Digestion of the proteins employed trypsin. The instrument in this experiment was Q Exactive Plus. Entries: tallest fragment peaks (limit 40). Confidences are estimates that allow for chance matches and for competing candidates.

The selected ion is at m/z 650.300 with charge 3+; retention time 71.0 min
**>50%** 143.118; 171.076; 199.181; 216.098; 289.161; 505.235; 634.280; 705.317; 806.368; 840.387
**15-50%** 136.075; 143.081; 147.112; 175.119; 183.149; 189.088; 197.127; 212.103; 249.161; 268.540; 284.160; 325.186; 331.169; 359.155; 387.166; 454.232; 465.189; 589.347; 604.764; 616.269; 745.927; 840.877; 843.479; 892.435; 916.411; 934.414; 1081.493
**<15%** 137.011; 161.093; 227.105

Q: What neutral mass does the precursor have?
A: Taking the proton mass 1.00728 off the m/z and then multiplying by 3 gives 1947.878 Da.

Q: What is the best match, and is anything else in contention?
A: STSTLYSQFQTAESENR
Assignment confidence: 99%

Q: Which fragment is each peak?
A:
Imm-Y	136.075
a2	161.093
b2-H2O	171.076
y1	175.119
b2	189.088
SQ internal	216.098
y2	289.161
b4-H2O	359.155
y4	505.235
y5-H2O	616.269
y5	634.280
y6	705.317
y7	806.368
y8-H2O	916.411
y8	934.414
y9	1081.493

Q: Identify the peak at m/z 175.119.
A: That's y1 at m/z 175.119, in other words the last residue (R), charge 1+.

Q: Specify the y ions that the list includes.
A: y1, y2, y4, y5, y6, y7, y8 and y9.

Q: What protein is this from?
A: SET binding factor 1 (Sbf1, M0RAP5), residues 1772 to 1788 (other genes whose proteins hold it: 1).

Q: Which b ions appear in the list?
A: b2.